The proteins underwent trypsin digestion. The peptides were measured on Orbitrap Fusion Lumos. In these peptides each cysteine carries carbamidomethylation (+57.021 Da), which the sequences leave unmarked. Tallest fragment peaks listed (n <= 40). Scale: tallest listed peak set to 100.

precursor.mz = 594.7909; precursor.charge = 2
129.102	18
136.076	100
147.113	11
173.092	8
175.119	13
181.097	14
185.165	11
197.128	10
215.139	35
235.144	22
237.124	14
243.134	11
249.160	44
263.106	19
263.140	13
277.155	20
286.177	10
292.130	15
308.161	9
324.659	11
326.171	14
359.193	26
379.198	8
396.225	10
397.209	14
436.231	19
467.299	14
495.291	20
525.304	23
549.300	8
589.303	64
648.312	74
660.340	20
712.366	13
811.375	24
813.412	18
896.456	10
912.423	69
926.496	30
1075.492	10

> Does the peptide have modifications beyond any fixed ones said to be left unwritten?
None to report.

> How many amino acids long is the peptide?
9 residues long.

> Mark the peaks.
136.08 imm Y | 648.31 y5 | 912.42 y7 | 249.16 a2 | 811.38 y6 | 277.16 b2 | 436.23 y3 | 175.12 y1 | 324.66 y5++ | 1075.49 y8

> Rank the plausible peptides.
LYTYPDNFR
Confidence in the match: confident

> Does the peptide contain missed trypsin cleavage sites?
Zero missed sites.

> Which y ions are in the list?
y1, y3, y5, y6, y7 and y8.

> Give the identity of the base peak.
You are looking at imm Y at m/z 136.076, which corresponds to the immonium ion of tyrosine.